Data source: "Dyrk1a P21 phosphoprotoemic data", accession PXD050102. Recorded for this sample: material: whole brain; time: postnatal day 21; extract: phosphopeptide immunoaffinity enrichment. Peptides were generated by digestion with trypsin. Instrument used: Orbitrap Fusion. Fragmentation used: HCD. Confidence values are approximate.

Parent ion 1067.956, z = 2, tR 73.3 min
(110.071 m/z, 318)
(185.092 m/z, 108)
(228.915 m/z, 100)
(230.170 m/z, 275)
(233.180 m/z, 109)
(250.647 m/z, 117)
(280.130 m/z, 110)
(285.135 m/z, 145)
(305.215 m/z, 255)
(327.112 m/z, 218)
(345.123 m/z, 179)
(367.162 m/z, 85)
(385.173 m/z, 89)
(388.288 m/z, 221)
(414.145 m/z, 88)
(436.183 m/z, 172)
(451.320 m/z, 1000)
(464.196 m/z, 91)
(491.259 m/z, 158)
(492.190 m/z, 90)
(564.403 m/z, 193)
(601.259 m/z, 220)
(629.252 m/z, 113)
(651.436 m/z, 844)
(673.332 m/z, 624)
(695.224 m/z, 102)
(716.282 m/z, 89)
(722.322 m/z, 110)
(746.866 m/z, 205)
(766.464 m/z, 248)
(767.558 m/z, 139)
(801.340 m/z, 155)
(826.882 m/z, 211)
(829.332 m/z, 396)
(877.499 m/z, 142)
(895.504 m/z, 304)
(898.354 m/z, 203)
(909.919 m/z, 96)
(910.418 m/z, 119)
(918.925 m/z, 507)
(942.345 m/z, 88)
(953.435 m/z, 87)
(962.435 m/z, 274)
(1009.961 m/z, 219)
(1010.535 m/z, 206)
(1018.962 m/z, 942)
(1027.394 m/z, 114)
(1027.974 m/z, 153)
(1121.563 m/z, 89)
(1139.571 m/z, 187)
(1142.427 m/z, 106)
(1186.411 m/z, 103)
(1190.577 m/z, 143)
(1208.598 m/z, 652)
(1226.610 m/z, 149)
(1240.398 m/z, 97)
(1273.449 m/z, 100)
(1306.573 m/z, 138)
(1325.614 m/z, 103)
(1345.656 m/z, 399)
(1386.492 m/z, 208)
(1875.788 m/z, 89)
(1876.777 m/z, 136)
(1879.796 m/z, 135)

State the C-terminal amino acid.
K, that is, lysine.

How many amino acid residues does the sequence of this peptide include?
It contains 15 residues.

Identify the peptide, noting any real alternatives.
[+42.0106]-ASPSC[+57.0215]FHS[+79.9663]EDEDSLK[+304.2071] - confident, 99%

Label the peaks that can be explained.
110.071: immonium H; 185.092: SP internal; 280.130: b3-H2O; 285.135: FH internal; 305.215: whole tag; 327.112: PSC[+57.0215]-H2O internal; 345.123: PSC[+57.0215] internal; 367.162: b4-H2O; 385.173: b4; 451.320: y1; 492.190: PSC[+57.0215]F internal; 564.403: y2; 629.252: PSC[+57.0215]FH internal; 651.436: y3; 673.332: y9-H3PO4 2+; 722.322: y9 2+; 746.866: y10-H3PO4 2+; 766.464: y4; 801.340: a7; 826.882: y11-H3PO4 2+; 829.332: b7; 877.499: y5-H2O; 895.504: y5; 898.354: b8-H3PO4; 918.925: y13-H3PO4 2+; 962.435: y14-H3PO4 2+; 1010.535: y6; 1018.962: precursor-H3PO4 2+; 1027.394: b9-H3PO4; 1121.563: y7-H2O; 1139.571: y7; 1142.427: b10-H3PO4; 1208.598: y8-H3PO4; 1240.398: b10; 1306.573: y8; 1345.656: y9-H3PO4; 1386.492: b12-H3PO4

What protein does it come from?
cAMP-dependent protein kinase type I-beta regulatory subunit (Prkar1b, P12849), residues 2 to 16.

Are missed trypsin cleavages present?
No.